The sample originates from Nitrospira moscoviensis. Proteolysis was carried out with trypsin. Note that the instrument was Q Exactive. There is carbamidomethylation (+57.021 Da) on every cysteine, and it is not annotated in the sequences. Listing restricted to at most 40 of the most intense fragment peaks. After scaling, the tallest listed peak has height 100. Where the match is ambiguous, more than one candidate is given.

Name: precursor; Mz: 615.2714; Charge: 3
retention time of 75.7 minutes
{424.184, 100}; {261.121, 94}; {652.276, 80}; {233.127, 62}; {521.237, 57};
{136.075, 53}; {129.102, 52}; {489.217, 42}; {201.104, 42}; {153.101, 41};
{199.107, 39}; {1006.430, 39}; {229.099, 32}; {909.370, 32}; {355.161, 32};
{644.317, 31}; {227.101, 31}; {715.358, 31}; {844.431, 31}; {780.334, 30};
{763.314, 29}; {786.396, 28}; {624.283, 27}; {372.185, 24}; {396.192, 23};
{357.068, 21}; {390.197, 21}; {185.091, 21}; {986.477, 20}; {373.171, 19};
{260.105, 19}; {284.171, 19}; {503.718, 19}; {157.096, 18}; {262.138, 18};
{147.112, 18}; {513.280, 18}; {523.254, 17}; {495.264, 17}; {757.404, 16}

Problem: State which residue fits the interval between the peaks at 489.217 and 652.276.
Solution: A gap of 163.059 fits tyrosine (Y), residue mass 163.063.

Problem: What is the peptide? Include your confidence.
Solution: PMPYYVSPEQMMQDK - confident

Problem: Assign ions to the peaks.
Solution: 129.10 y1-H2O, 136.08 imm Y, 147.11 y1, 157.10 internal-SP-CO, 185.09 internal-SP, 199.11 internal-PE-CO, 201.10 a2, 227.10 internal-PE, 229.10 b2, 260.11 internal-QM, 261.12 y4++, 262.14 y2, 355.16 internal-PEQ, 372.19 y3-H2O, 373.17 y3-NH3, 390.20 y3, 424.18 internal-PYY, 489.22 b4, 503.72 y8++, 521.24 y4, 523.25 internal-PYYV, 624.28 a5, 652.28 b5, 763.31 y6-NH3, 780.33 y6, 909.37 y7, 1006.43 y8

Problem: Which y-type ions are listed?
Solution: y1, y2, y3, y4, y6, y7 and y8.